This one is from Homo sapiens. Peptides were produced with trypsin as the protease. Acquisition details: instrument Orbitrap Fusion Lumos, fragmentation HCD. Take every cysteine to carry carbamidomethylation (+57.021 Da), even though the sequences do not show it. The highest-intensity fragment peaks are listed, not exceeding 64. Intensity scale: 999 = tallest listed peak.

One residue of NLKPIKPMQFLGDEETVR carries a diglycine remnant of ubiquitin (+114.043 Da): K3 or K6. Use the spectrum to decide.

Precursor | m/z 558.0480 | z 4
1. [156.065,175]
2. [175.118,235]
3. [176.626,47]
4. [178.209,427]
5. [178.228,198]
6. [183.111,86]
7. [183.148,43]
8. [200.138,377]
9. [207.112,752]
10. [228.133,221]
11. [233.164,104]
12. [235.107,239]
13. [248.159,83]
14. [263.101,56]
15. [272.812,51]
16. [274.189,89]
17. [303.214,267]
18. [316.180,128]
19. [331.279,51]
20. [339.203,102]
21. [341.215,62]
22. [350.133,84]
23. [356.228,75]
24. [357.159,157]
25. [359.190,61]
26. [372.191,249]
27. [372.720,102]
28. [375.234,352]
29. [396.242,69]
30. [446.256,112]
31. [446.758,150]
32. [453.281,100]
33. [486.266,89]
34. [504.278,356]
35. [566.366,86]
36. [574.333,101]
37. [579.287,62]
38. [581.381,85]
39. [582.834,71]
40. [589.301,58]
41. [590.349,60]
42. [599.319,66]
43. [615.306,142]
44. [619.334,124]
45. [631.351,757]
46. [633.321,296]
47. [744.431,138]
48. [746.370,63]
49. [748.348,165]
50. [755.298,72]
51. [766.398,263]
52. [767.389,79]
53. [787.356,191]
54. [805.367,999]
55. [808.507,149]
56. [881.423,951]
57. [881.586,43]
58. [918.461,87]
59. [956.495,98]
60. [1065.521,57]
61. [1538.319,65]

The signal assigned to b3 at 356.228 and b5 at 566.366 is compatible with K6 and not with K3. The modification lies on K6, hence NLKPIK[GG]PMQFLGDEETVR.

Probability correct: 99%
Labelled peaks: {"805.367": "y7", "200.138": "a2", "504.278": "y4", "375.234": "y3", "633.321": "y5", "175.118": "y1", "228.133": "b2", "787.356": "y7-H2O", "748.348": "y6", "357.159": "internal PMQ", "808.507": "b6", "615.306": "y5-H2O", "339.203": "b3-NH3", "453.281": "b4", "274.189": "y2", "486.266": "y4-H2O", "918.461": "y8", "566.366": "b5", "581.381": "internal KPIK[GG]", "356.228": "b3", "582.834": "b9^2", "396.242": "b6-NH3^2", "1065.521": "y9"}